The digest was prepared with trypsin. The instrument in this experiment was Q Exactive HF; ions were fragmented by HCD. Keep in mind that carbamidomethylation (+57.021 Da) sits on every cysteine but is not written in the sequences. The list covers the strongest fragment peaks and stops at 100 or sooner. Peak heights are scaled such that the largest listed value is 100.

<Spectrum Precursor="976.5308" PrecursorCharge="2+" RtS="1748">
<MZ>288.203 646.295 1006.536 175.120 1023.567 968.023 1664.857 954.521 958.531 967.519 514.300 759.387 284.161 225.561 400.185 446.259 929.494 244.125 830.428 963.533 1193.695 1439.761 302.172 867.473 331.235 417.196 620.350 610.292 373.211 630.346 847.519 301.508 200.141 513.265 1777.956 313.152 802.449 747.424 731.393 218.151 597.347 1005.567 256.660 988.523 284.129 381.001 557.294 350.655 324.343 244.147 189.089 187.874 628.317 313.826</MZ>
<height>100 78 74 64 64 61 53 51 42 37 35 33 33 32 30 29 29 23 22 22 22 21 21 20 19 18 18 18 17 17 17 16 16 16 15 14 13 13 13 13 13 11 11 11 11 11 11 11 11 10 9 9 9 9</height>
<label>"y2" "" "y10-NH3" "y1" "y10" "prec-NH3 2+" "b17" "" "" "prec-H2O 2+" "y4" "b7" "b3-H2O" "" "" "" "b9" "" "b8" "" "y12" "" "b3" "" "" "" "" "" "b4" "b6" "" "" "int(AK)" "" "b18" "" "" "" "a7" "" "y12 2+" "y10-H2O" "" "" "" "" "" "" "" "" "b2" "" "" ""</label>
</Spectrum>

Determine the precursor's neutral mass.
From (m/z − 1.00728) × 2 we get 1951.047 Da.

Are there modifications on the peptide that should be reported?
None to report.

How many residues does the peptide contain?
Its length is 19 residues.

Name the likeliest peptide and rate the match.
1. TSLAKEEAVPAGAGRPEIR - 0.99

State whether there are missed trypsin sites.
Missed sites: 1, after K5.

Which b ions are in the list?
b2, b3, b4, b6, b7, b8, b9, b17 and b18.